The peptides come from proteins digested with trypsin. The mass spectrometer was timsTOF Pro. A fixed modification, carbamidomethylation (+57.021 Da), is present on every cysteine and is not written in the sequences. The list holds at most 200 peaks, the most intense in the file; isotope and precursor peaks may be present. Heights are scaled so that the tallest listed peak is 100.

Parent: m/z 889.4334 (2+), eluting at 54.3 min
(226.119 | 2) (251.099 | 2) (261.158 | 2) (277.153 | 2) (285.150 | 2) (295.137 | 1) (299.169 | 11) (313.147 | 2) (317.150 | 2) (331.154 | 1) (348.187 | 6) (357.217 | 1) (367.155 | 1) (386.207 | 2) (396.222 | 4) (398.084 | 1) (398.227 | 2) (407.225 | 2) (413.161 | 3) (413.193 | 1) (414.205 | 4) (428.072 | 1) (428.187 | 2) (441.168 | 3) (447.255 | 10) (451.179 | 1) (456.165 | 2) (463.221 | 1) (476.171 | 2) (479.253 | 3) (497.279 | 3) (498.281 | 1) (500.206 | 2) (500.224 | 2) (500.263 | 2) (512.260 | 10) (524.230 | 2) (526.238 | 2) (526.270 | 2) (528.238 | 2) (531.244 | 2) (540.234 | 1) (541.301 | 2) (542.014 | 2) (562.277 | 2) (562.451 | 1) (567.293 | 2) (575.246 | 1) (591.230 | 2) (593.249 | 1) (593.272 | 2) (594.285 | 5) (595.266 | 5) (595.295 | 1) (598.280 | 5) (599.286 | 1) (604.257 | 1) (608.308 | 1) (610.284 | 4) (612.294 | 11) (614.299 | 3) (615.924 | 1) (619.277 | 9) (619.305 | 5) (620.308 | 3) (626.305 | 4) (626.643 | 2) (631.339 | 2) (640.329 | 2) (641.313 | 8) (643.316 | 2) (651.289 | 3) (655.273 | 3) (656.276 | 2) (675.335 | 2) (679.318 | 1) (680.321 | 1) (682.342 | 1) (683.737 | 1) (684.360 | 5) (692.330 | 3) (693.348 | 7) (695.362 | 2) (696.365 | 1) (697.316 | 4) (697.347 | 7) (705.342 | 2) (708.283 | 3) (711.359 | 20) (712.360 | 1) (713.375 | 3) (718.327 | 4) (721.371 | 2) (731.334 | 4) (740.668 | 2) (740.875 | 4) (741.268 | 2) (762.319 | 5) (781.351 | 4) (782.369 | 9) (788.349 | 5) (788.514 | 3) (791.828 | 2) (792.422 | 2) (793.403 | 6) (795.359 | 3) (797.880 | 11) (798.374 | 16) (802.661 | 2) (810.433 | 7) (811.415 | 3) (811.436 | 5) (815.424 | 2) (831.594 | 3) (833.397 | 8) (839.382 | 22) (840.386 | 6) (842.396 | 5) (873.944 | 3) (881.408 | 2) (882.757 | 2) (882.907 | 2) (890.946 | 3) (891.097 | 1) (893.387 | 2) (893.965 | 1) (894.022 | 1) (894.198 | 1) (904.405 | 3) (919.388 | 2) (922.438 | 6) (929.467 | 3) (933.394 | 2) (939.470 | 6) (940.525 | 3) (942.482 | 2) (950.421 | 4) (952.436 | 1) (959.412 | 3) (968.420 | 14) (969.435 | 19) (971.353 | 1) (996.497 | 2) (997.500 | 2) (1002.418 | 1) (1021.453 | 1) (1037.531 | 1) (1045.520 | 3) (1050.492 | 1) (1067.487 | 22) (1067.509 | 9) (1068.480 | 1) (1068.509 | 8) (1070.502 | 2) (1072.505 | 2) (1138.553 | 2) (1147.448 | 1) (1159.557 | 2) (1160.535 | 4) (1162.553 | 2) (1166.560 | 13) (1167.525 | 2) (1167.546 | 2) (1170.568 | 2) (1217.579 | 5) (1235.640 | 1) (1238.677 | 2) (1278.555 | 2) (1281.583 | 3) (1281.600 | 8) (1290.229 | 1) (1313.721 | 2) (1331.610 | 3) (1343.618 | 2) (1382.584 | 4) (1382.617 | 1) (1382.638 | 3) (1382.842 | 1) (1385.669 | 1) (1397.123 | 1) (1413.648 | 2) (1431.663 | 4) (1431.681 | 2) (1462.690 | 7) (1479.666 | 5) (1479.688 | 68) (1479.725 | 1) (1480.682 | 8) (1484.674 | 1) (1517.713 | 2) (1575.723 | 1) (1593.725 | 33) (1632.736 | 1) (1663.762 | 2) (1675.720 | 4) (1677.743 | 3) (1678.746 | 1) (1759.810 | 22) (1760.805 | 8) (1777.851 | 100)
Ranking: {"IANPTDVVEGYGDVSNK": "high"}
Formula: C76H120N20O29 | Matched intensity: 52% | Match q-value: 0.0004 | Observed mass: 1776.852 Da | Order taken from the database: I1-A2, N16-K17
Interpreted peaks: 261.16: y2; 348.19: y3; 447.26: y4; 562.28: y5; 619.31: y6; 782.37: y7; 839.38: y8; 968.42: y9; 1067.51: y10; 1166.56: y11; 1281.60: y12; 641.31: y12 2+; 1382.64: y13; 1479.69: y14; 1593.73: y15; 299.17: b3; 396.22: b4; 497.28: b5; 612.29: b6; 711.36: b7; 810.43: b8; 939.47: b9; 996.50: b10; 1159.56: b11; 1331.61: b13; 1517.71: b15; 331.15: y3-NH3; 950.42: y9-H2O; 1462.69: y14-NH3; 731.33: y14-H2O 2+; 1575.72: y15-H2O; 479.25: b5-H2O; 594.29: b6-H2O; 595.27: b6-NH3; 693.35: b7-H2O; 792.42: b8-H2O; 793.40: b8-NH3; 922.44: b9-NH3; 1413.65: b14-NH3; 1777.85: parent; 295.14: internal NPT-H2O; 313.15: internal NPT; 498.28: b5 13C; 620.31: y6 13C; 712.36: b7 13C; 811.44: b8 13C; 840.39: y8 13C; 997.50: b10 13C; 1068.51: y10 13C; 1480.68: y14 13C